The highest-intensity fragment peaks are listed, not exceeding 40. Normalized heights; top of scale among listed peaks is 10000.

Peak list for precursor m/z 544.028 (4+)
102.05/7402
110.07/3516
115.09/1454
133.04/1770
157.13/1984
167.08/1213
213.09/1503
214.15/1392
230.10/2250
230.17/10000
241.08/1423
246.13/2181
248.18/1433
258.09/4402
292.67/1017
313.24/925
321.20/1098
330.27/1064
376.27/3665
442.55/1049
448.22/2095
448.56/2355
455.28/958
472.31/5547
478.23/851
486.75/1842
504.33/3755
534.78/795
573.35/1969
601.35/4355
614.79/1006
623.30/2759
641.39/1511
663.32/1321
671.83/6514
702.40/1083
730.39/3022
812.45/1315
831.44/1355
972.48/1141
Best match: K(+229.16)NEETPC(+57.02)IC(+57.02)GNHQK(+229.16)
Estimated confidence: 0.98
Chemical formula: C84[13C]8H151N25[15N]2O29S2 | Monoisotopic mass: 2172.0822 Da | Share of listed intensity explained: 85% | Cleavages seen: 10 of 13 | Source protein: Pregnancy zone protein-like (LOC611458, A0A8P0NTM6) | Protein positions: 844-857 | Organism: Canis lupus | Measured neutral mass: 2172.083 Da | Residues whose order the peaks leave open: K1-N2, C7-I8, G10-N11
Interpreted peaks:
102.05	imm(E)
110.07	imm(H)
133.04	imm(C(cam))
230.10	PC(+57.02)-28 internal
230.17	tag ion
258.09	PC(+57.02) internal
292.67	b3-17(2+)
321.20	y3(2+)
330.27	a1
376.27	y1
448.22	y9(3+)
448.56	y9(3+) isotope
455.28	b2-17
472.31	b2
478.23	y6-17(2+)
486.75	y6(2+)
504.33	y2
534.78	y7-17(2+)
573.35	a3
601.35	b3
614.79	y8-17(2+)
623.30	y8(2+)
641.39	y3
663.32	y9-17(2+)
671.83	y9(2+)
702.40	a4
730.39	b4
812.45	y5
831.44	b5
972.48	y6

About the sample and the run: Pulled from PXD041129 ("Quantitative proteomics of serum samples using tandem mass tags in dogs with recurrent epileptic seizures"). Source species: Canis lupus. Cleavage enzyme: trypsin. The instrument used was Q Exactive.